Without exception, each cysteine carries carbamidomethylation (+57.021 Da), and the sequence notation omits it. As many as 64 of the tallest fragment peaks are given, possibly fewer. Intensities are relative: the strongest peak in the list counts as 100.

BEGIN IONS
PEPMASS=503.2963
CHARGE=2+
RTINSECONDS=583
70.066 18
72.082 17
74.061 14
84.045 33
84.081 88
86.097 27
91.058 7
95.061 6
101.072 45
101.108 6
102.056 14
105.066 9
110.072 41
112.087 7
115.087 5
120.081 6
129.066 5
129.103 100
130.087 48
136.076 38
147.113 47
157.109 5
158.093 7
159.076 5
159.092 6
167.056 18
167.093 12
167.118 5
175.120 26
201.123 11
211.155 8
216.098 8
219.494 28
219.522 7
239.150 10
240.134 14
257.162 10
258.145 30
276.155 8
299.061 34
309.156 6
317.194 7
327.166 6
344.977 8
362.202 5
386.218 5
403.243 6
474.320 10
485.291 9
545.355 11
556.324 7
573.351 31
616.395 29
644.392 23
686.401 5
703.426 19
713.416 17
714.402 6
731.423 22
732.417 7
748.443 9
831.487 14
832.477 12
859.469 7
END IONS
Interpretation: RVFVAASQK
Match confidence: very strong
Could also be: -
Mass error: +1.3 ppm
Backbone bonds with an ion: 5 of 8
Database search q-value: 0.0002
Protein: Eukaryotic translation initiation factor 3 subunit A (RPG1, P38249)
Residues: 431-439
Species: Saccharomyces cerevisiae
Identified fragments: Imm-V (72.082), Imm-Q-NH3 (84.045), Imm-K-NH3 (84.081), Imm-Q (101.072), Imm-K (101.108), Imm-R-NH3 (112.087), Imm-F (120.081), y1-H2O (129.103), y1-NH3 (130.087), y1 (147.113), b2-NH3 (239.150), y2-H2O (257.162), y2-NH3 (258.145), y3 (362.202), b3-NH3 (386.218), b3 (403.243), b4-NH3 (485.291), a5 (545.355), b5-NH3 (556.324), b5 (573.351), a6 (616.395), b6 (644.392), a7 (703.426), b7-H2O (713.416), b7-NH3 (714.402), b7 (731.423), y7-H2O (732.417), y8-H2O (831.487), b8 (859.469)

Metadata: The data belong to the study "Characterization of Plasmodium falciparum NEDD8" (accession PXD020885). The specimen is from Saccharomyces cerevisiae. Conditions of this sample: strain: BY4741; material: anti-HA immunoprecipitate of cell lysate; genotype: rub1 deletion expressing HA-tagged P. falciparum NEDD8; treatment: anti-HA immunoprecipitation; medium: YPD; extract: in-gel tryptic digest. For digestion, trypsin was used. Data were collected with HCD fragmentation on Q Exactive HF.